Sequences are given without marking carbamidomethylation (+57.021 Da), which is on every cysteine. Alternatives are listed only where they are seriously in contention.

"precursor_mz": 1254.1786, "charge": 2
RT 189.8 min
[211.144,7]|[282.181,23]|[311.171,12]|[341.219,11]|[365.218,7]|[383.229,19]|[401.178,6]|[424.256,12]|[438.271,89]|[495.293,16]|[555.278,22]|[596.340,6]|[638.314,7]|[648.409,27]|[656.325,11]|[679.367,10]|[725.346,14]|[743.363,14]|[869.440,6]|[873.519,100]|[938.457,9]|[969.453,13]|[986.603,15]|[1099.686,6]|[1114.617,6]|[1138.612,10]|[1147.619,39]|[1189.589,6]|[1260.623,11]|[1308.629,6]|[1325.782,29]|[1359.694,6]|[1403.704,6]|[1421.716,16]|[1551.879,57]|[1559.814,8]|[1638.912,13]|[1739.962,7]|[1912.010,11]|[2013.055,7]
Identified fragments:
* 341.219 = y3 +PPK
* 438.271 = y4 +P
* 648.409 = y6 +PL
* 873.519 = y9 +PGA
* 986.603 = y10 +L
* 1099.686 = y11 +L
* 1325.782 = y13 +PE
* 1551.879 = y15 +PE
* 1638.912 = y16 +S
* 1739.962 = y17 +T
* 1912.010 = y19 +GD
* 2013.055 = y20 +T
* 1147.619 = y23²⁺ +PLA
* 311.171 = b3 +(carb)-GIP
* 424.256 = b4 +L
* 495.293 = b5 +A
* 596.340 = b6 +T
* 869.440 = b9 +GDT
* 1138.612 = y23-H2O²⁺
* 938.457 = b10-H2O
* 211.144 = int. IP
* 282.181 = int. PLA
* 383.229 = int. PLAT
* 555.278 = int. PLATGD
* 679.367 = int. PEPELL
ID: (carb)-GIPLATGDTSPEPELLPGAPLPPPK, near certain
Calculated monoisotopic mass: 2506.3319 Da
Precursor error: +4.3 ppm
Matched intensity: 81%
Bonds covered: 15 of 24
Taxon: Homo sapiens
Measured neutral mass: 2506.343 Da
Order taken from the database: G1-I2, G7-D8, P11-E12, P13-E14, P17-A19, P20-L21, P23-K25

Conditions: organism=Homo sapiens. Recorded for this sample: material: cells; strain: 143B.TK- and its rho0 derivative (mixed); method: SILAC labelling, Q Exactive; silac mix: rho0 cells versus parental 143B.TK- cells. The peptides come from proteins digested with trypsin. Frag. method: HCD.